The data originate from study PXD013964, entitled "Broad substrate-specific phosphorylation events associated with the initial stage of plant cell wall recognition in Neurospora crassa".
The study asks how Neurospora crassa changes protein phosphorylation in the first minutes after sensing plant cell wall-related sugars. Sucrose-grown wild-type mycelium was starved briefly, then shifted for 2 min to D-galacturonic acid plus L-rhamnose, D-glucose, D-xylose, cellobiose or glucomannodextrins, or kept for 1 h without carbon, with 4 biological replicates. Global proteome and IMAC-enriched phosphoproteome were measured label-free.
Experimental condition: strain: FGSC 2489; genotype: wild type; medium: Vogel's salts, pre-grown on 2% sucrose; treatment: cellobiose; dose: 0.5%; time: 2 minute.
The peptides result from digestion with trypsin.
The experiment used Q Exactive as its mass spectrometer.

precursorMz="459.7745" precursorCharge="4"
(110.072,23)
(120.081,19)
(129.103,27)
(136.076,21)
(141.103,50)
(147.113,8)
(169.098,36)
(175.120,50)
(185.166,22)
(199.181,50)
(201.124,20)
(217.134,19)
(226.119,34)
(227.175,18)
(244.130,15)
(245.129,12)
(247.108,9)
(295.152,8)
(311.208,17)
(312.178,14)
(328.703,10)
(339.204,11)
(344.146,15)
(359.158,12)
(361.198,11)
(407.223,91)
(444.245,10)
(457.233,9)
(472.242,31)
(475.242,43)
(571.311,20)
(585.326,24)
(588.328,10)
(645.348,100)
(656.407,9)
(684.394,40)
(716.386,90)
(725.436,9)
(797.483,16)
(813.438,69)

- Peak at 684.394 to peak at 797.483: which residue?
  gap=113.089; residue=leucine or isoleucine (L/I); residue mass=113.084

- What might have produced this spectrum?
  - LVKDDLIILPAGIYHR	secure

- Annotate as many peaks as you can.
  {"110.072": "immonium H", "136.076": "immonium Y", "141.103": "internal PA-CO", "169.098": "internal PA", "175.120": "y(1)+", "185.166": "a(2)+", "199.181": "internal LI-CO", "226.119": "internal PAG", "227.175": "internal LI", "244.130": "internal KD", "295.152": "y(2)-NH3+", "312.178": "y(2)+", "339.204": "internal LPAG", "344.146": "internal DDL", "359.158": "internal KDD", "407.223": "y(7)++", "457.233": "y(3)-H2O+", "472.242": "internal KDDL", "475.242": "y(3)+", "571.311": "b(5)+", "588.328": "y(4)+", "645.348": "y(5)+", "684.394": "b(6)+", "716.386": "y(6)+", "797.483": "b(7)+", "813.438": "y(7)+"}

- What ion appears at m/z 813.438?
  m/z 813.438 is assigned as y(7)+, that is, the last 7 residues (PAGIYHR), charge 1+.

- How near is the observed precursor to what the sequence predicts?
  We calculate m/z 459.7740, so the error is +1.1 ppm.

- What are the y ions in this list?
  y1, y2, y3, y4, y5, y6 and y7.